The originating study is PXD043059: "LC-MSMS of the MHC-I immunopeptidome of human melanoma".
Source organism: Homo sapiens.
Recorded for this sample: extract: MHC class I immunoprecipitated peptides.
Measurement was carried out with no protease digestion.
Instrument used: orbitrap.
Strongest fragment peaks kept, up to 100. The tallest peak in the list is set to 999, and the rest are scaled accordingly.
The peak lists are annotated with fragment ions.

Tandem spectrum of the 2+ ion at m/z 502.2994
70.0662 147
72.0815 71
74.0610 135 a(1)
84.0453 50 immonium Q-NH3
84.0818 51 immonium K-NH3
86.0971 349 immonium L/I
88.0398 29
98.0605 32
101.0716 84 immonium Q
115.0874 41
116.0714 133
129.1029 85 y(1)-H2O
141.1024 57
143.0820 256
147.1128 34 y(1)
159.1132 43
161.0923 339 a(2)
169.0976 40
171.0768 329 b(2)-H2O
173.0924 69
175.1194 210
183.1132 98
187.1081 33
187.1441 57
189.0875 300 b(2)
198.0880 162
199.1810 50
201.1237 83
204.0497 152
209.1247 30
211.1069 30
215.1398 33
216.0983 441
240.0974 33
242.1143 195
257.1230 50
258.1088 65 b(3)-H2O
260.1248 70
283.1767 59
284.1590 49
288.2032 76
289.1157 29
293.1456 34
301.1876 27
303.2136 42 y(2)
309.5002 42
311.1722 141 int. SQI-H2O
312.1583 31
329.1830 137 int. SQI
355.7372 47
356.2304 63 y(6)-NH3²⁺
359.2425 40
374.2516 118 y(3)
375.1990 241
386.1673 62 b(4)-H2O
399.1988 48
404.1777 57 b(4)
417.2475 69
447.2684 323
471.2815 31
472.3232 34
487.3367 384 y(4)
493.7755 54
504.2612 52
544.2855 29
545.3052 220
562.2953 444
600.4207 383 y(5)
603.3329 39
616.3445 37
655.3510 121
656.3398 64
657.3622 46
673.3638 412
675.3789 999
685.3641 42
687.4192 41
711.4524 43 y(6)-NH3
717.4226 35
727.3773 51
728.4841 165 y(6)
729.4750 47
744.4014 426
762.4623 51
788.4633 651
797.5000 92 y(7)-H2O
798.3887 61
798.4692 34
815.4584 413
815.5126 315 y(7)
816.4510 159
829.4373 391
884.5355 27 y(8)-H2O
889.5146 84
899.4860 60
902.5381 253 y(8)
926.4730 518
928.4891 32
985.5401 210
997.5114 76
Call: TSSQILARK (99%)
Calculated mass: 1002.5822 Da; Mass error: +2.0 ppm; Bond coverage: 8 of 8; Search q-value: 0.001; Protein: Hairy/enhancer-of-split related with YRPW motif protein 1 (HEY1, Q9Y5J3); Species: Homo sapiens